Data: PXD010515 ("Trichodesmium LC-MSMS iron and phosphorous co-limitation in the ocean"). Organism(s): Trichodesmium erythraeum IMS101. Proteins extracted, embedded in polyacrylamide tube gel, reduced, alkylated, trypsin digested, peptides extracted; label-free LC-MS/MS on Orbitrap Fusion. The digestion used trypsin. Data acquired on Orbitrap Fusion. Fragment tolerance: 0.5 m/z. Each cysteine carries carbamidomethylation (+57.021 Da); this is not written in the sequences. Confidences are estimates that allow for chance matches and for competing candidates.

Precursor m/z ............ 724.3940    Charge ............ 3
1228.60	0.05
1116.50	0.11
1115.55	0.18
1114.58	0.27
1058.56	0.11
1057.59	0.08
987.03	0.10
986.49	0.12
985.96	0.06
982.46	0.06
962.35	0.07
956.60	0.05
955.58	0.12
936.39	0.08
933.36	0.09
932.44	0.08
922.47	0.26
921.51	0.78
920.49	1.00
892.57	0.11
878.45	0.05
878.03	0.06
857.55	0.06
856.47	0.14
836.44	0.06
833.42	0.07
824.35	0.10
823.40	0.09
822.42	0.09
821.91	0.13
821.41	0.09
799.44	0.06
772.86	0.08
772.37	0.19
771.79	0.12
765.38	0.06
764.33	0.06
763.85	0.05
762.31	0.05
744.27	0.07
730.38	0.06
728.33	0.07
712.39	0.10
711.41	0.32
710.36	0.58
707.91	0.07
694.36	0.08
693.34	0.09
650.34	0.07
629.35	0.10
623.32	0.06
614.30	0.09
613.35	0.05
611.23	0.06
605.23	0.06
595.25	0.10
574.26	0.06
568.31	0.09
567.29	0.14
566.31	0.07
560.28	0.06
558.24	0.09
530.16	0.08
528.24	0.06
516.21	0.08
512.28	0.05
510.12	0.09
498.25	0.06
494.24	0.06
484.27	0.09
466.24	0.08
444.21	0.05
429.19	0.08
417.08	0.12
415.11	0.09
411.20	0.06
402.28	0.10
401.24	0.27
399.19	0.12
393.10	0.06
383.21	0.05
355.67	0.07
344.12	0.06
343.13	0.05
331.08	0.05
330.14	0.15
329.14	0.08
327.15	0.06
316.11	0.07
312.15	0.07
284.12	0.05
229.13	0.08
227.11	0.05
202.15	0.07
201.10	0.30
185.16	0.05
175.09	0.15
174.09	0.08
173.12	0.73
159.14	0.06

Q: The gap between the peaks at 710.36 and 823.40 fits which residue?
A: The separation is 113.04, consistent with leucine or isoleucine (L/I) at residue mass 113.08.

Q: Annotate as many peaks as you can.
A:
- 173.12: a2
- 175.09: y1
- 201.10: b2
- 284.12: b3-H2O
- 355.67: y6++
- 383.21: y3-H2O
- 399.19: b4-H2O
- 401.24: y3
- 402.28: y3 isotope
- 417.08: b4
- 498.25: y4-H2O
- 512.28: b5-H2O
- 516.21: y4
- 530.16: b5
- 558.24: y10++ or b11++
- 595.25: y5-H2O
- 613.35: y5
- 614.30: y11++
- 629.35: b6
- 693.34: y6-NH3
- 710.36: y6
- 711.41: y6 isotope
- 730.38: a7
- 772.37: y14++
- 821.91: y15++
- 823.40: y7
- 878.03: y16++
- 920.49: y8
- 986.49: y18++
- 1114.58: y10 or b11

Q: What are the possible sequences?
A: SLTDLVEDAIGHPLPPDLIR
How sure: near certain, 99%

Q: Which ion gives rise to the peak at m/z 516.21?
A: The identity of the m/z 516.21 peak is y4: the last 4 residues (DLIR), charge 1+.

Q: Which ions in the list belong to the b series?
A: b2, b4, b5 and b6.